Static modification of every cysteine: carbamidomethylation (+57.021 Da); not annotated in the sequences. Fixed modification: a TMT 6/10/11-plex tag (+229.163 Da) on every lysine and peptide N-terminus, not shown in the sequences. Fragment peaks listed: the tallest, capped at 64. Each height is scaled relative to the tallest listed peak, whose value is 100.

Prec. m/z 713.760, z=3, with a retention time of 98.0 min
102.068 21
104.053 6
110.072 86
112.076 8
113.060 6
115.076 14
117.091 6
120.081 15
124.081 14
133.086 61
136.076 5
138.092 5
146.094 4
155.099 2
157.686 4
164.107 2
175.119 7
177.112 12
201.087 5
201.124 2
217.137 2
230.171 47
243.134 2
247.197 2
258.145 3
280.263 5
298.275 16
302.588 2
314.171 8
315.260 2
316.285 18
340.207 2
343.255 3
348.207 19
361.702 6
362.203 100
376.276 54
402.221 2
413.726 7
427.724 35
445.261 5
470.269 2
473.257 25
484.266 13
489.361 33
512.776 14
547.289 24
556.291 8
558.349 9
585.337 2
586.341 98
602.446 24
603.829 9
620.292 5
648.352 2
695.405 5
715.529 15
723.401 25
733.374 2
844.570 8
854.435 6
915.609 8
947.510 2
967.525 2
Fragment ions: 362.203 [b5^2] | 586.341 [b4] | 110.072 [immonium H] | 376.276 [y1] | 230.171 [cleaved tag] | 427.724 [b6^2] | 489.361 [y2] | 723.401 [b5] | 473.257 [b3] | 547.289 [b9-18^2] | 602.446 [y3] | 715.529 [y4] | 512.776 [b8^2] | 484.266 [b7^2] | 558.349 [a4] | 603.829 [b10-18^2] | 915.609 [y6] | 556.291 [b9^2] | 844.570 [y5] | 314.171 [LAE internal] | 854.435 [b6] | 104.053 [immonium M] | 695.405 [a5] | 445.261 [a3] | 201.087 [AE internal] | 258.145 [IGS internal] | 967.525 [b7] | 402.221 [b2] | 243.134 [EI internal] | 201.124 [SL internal] | 648.352 [b11^2]
Suggested sequence: DGALHMIGSLAEILLK
Chance of being right: 99%
Mods: only the fixed ones
Formula: C91[13C]8H169N21[15N]2O26S
Theoretical neutral mass: 2138.2539 Da
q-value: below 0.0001
From protein: Importin-7 (Ipo7, Q9EPL8)
Protein positions: 430-445
Observed mass: 2138.258 Da
Order taken from the database: D1-G2

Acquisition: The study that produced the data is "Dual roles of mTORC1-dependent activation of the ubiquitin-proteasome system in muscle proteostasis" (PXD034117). Origin (species): Mus musculus. Gastrocnemius or tibialis anterior lysed in SDC, trypsin digested, TMT 10-plex labeled, high-pH fractionated into 12 fractions; nanoLC (EASY-nLC 1000, C18, 90 min gradient) on Q Exactive HF, HCD. Sample conditions: material: skeletal muscle. Peptides were generated by digestion with trypsin. The peptides were measured on Q Exactive HF.